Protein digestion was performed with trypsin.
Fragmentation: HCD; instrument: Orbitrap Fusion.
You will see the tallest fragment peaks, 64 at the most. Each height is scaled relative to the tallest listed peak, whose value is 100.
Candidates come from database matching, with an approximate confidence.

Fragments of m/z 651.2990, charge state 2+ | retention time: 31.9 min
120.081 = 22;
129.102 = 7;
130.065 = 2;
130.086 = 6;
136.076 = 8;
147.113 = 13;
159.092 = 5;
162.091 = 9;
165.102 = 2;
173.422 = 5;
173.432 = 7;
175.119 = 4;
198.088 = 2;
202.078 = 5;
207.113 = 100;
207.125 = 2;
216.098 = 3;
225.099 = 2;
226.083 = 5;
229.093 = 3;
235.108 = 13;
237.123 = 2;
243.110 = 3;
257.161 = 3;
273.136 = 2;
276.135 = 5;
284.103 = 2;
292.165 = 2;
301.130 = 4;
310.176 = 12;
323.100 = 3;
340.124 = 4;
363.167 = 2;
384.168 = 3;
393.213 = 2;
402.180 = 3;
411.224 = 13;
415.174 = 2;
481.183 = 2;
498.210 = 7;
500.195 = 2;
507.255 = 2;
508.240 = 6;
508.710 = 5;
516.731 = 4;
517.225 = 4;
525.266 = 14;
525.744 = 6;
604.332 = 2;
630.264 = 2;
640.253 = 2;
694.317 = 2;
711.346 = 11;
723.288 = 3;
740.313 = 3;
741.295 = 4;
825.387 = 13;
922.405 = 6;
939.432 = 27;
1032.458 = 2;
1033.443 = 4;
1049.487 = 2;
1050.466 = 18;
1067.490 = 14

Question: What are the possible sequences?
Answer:
  SFQNNWNTYK (very high, 99%)

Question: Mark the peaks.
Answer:
mz,ion
120.08,imm. F
129.10,y1-H2O
130.09,y1-NH3
136.08,imm. Y
147.11,y1
159.09,imm. W
198.09,int NT-H2O
207.11,a2
216.10,int NT
229.09,int NN
235.11,b2
243.11,int QN
273.14,int NW-CO
276.14,int FQ
292.17,y2-H2O
301.13,int NW
310.18,y2
363.17,b3
384.17,int WNT-H2O
393.21,y3-H2O
402.18,int WNT
411.22,y3
415.17,int NNW
507.26,y4-H2O
508.24,y4-NH3
525.27,y4
694.32,y5-NH3
711.35,y5
825.39,y6
922.41,y7-NH3
939.43,y7
1049.49,y8-H2O
1050.47,y8-NH3
1067.49,y8

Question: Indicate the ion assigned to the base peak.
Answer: The annotation at m/z 207.113 is a2, which stands for the first 2 residues (SF), charge 1+, minus CO.

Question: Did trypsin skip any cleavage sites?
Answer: It has none.

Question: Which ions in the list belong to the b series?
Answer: b2 and b3.